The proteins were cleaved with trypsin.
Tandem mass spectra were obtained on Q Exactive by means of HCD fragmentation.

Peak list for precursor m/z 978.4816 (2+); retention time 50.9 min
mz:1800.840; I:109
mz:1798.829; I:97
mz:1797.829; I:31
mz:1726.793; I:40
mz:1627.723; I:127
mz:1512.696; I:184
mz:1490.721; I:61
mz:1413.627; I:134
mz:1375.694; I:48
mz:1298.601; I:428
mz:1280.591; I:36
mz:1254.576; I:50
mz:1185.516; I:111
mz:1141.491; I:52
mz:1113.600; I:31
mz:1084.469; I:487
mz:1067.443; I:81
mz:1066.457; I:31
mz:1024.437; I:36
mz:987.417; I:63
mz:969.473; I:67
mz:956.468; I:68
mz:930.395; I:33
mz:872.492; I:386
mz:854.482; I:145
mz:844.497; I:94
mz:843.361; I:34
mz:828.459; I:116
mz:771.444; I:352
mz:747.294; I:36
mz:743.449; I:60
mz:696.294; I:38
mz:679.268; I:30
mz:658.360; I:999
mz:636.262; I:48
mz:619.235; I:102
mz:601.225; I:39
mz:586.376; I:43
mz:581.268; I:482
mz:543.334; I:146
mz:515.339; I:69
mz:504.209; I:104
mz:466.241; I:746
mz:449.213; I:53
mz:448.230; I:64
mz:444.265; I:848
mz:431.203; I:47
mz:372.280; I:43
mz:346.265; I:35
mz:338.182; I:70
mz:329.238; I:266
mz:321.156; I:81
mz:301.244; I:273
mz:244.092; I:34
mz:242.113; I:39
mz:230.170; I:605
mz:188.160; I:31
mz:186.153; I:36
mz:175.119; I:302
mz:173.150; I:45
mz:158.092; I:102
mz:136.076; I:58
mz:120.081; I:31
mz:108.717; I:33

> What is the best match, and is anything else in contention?
#1 [TMT6plex]-VDVDLTPGSFDDQYR: confident

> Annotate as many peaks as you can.
m/z 658.360: b4
m/z 444.265: b2
m/z 466.241: y3
m/z 230.170: cleaved tag
m/z 1084.469: y9
m/z 581.268: y4
m/z 1298.601: y11
m/z 872.492: b6
m/z 771.444: b5
m/z 175.119: y1
m/z 301.244: a1
m/z 329.238: b1
m/z 1512.696: y13
m/z 543.334: b3
m/z 854.482: b6-H2O
m/z 1413.627: y12
m/z 1627.723: y14
m/z 1185.516: y10
m/z 504.209: internal-PGSFD
m/z 619.235: internal-PGSFDD
m/z 158.092: y1-NH3
m/z 844.497: a6
m/z 1067.443: y9-NH3
m/z 321.156: y2-NH3
m/z 338.182: y2
m/z 515.339: a3
m/z 969.473: precursor-H2O 2+
m/z 448.230: y3-H2O
m/z 987.417: y8
m/z 1490.721: b12
m/z 743.449: a5
m/z 136.076: immonium Y
m/z 449.213: y3-NH3
m/z 1375.694: b11
m/z 242.113: internal-PGS
m/z 696.294: y5
m/z 1280.591: y11-H2O
m/z 244.092: internal-DQ
m/z 843.361: y6
m/z 930.395: y7
m/z 120.081: immonium F
m/z 1113.600: b9
m/z 1066.457: y9-H2O
m/z 679.268: y5-NH3

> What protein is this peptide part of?
NAD(P)(+)--arginine ADP-ribosyltransferase (Art4, F1MA10), residues 38 to 52.

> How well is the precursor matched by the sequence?
The deviation from the calculated m/z of 978.4810 is +0.6 ppm.

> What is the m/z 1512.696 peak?
For m/z 1512.696, the assignment is y13: the last 13 residues (VDLTPGSFDDQYR), charge 1+.